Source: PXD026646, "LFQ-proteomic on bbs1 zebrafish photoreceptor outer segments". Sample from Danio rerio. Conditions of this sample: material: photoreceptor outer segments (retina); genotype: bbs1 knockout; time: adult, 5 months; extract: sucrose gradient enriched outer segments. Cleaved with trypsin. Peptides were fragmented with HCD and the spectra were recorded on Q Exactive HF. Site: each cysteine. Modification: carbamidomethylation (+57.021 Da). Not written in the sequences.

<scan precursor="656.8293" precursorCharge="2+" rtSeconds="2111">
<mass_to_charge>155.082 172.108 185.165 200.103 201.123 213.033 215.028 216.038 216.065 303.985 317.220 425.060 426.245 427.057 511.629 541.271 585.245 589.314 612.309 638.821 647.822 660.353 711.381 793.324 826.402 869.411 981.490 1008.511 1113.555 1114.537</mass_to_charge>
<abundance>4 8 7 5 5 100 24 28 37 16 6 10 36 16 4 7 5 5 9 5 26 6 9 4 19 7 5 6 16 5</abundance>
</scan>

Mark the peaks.
426.245: y(4) | 647.822: p-H2O^2 | 826.402: y(8) | 1113.555: y(11) | 612.309: y(6) | 711.381: y(7) | 172.108: a(2) | 869.411: b(9)-H2O | 541.271: y(5) | 1008.511: y(10)-H2O | 200.103: b(2) | 585.245: b(6)-NH3

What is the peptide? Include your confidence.
QASSLDVAN(deam)GPPR
Posterior probability: 0.99

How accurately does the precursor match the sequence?
By calculation the m/z is 656.8282, which means an error of +1.6 ppm.

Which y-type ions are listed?
y4, y5, y6, y7, y8 and y11.

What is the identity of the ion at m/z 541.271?
Assignment for m/z 541.271: y(5), i.e. the last 5 residues (NGPPR), charge 1+.

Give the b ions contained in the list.
b2.